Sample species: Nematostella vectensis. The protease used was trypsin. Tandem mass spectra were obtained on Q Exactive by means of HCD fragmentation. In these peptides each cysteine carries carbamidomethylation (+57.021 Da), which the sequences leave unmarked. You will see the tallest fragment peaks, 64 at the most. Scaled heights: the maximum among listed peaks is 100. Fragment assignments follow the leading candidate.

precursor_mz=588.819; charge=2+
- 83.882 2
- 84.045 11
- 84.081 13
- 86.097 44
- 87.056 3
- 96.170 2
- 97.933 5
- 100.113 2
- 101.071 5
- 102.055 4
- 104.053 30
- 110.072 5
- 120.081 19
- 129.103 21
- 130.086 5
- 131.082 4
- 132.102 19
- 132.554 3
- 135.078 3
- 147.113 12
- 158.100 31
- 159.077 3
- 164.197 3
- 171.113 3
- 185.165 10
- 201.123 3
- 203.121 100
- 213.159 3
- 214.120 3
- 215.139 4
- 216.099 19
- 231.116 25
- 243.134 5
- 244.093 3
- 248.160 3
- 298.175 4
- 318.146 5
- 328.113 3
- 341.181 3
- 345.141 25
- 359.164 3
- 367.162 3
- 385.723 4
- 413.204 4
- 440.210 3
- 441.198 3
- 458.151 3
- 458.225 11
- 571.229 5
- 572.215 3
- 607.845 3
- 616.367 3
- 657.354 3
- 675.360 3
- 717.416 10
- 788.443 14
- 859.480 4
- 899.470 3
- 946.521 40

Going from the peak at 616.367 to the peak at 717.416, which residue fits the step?
The spacing of 101.049 matches threonine (T), whose residue mass is 101.048.

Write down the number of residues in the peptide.
Its length is 11 residues.

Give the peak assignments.
mz,ion
147.113,y(1) +K
616.367,y(5)
717.416,y(6) +T
788.443,y(7) +A
859.480,y(8) +A
946.521,y(9) +S
231.116,b(2) +MV
318.146,b(3) +S
129.103,y(1)-H2O
130.086,y(1)-NH3
385.723,y(7)-H2O++
203.121,a(2)
131.082,int(SA-CO)
159.077,int(SA)
215.139,int(EL-CO)
216.099,int(TN)
243.134,int(EL)
244.093,int(NE)
345.141,int(TNE)
458.225,int(TNEL)
84.045,imm(E-H2O)
84.081,imm(K-NH3)
86.097,imm(L/I)
87.056,imm(N)
102.055,imm(E)
104.053,imm(M)

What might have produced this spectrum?
MVSAATNELLK - 99%

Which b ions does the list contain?
b2 and b3.

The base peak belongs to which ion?
m/z 203.121 is identified as a(2), representing the first 2 residues (MV), charge 1+, minus CO.